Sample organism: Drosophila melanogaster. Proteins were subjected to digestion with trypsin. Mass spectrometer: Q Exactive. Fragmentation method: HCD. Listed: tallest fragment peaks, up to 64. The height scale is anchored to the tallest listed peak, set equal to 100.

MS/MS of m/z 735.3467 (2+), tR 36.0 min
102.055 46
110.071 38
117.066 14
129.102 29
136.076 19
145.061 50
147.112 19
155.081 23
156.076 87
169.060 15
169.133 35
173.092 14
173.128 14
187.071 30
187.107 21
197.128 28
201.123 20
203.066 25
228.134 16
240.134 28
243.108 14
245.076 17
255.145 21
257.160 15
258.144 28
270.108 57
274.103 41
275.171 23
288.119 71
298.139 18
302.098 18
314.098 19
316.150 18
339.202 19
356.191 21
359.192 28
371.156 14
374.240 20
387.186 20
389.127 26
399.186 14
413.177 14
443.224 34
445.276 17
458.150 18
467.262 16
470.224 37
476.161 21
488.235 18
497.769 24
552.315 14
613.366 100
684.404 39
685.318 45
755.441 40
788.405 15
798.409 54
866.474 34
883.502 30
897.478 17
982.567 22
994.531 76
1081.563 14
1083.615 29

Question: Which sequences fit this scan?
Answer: SGEDSPVLNQSTVH 0.99

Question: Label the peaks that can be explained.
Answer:
156.076	y1
255.145	y2
356.191	y3
443.224	y4
798.409	y7
897.478	y8
994.531	y9
497.769	y9++
1081.563	y10
145.061	b2
274.103	b3
389.127	b4
476.161	b5
458.150	b5-H2O
117.066	a2
302.098	int(GED)
399.186	int(DSPV)
552.315	int(PVLNQ)
102.055	E immonium
110.071	H immonium